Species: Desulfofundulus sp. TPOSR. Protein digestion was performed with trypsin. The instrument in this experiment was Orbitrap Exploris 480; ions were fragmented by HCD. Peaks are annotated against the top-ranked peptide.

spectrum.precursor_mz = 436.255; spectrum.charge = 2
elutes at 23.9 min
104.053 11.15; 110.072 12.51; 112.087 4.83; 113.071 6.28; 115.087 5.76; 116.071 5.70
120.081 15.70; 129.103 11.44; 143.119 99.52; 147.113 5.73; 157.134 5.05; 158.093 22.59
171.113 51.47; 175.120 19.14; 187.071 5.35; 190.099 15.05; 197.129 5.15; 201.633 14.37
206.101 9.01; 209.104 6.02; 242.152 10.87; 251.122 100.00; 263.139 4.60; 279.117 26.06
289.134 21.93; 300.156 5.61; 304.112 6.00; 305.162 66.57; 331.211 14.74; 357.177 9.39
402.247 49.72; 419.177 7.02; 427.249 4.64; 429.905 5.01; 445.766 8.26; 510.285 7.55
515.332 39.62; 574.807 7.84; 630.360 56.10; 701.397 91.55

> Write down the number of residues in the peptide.
Its length is 9 residues.

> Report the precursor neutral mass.
Take the m/z, subtract 1.00728, multiply what remains by 2, and you get 870.495 Da.

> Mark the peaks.
m/z 112.087: immonium R-NH3
m/z 143.119: a2
m/z 158.093: y1-NH3
m/z 171.113: b2
m/z 175.120: y1
m/z 187.071: internal AD
m/z 242.152: b3
m/z 300.156: internal LAD
m/z 331.211: y3
m/z 357.177: b4
m/z 402.247: y4
m/z 427.249: precursor-H2O^2
m/z 515.332: y5
m/z 630.360: y6
m/z 701.397: y7

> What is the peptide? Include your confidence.
GLADIAGVR - 0.99

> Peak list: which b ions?
b2, b3 and b4.

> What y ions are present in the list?
y1, y3, y4, y5, y6 and y7.

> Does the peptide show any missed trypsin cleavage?
None were missed.

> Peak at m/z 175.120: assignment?
Ion y1 is the peak at m/z 175.120: the last residue (R), charge 1+.